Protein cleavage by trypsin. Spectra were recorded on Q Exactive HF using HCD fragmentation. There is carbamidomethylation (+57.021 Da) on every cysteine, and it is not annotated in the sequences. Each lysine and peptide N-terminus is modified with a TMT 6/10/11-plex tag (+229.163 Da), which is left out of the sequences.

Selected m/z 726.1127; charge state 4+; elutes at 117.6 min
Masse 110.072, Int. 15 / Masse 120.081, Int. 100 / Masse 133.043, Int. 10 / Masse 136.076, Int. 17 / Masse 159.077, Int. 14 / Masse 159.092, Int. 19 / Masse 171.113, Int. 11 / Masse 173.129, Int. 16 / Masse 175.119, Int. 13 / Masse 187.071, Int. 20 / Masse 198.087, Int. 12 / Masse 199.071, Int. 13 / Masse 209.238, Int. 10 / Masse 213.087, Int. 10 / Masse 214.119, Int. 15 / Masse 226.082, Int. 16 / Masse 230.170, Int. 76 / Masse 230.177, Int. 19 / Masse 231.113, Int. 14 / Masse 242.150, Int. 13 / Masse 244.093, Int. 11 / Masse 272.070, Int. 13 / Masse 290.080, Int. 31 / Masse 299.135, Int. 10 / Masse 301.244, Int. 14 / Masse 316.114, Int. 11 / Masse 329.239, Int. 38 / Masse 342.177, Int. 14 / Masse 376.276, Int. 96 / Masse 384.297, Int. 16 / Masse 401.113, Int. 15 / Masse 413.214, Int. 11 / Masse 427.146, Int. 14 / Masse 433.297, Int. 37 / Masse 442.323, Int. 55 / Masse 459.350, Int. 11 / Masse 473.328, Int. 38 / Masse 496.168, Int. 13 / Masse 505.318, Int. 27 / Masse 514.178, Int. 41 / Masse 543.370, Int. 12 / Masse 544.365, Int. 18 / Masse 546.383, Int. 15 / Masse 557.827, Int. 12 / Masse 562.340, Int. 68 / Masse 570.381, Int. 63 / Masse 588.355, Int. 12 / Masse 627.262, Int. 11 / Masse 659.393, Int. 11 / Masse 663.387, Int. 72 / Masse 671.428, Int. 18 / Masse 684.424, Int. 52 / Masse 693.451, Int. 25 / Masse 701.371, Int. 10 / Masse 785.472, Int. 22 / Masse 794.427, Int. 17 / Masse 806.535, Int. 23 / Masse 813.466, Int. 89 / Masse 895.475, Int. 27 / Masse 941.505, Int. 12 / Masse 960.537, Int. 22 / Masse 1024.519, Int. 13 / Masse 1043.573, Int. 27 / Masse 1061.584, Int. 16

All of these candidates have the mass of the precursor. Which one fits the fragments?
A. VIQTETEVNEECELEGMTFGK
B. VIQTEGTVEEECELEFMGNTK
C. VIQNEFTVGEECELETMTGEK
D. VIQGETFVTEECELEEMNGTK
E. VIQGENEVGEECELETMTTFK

VIQNEFTVGEECELETMTGEK, labeled C. Per candidate, the matched b and y ions number 6 for A, 5 for B, 14 for C, 4 for D and 4 for E.

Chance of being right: 0.99
Annotation:
Imm-F	120.081
y1	376.276
b5	813.466
cleaved tag	230.170
y4	663.387
y3	562.340
b3	570.381
b2	442.323
b4	684.424
b1	329.239
int. EC	290.080
y6	895.475
b7-H2O	1043.573
y2	505.318
b6	960.537
a5	785.472
int. GE	187.071
y5	794.427
b7	1061.584
int. NE-H2O	226.082
int. TG	159.077
a1	301.244
int. EC-H2O	272.070
y7	1024.519
int. IQ	242.150
int. GEE	316.114
int. NE	244.093
Imm-C(cam)	133.043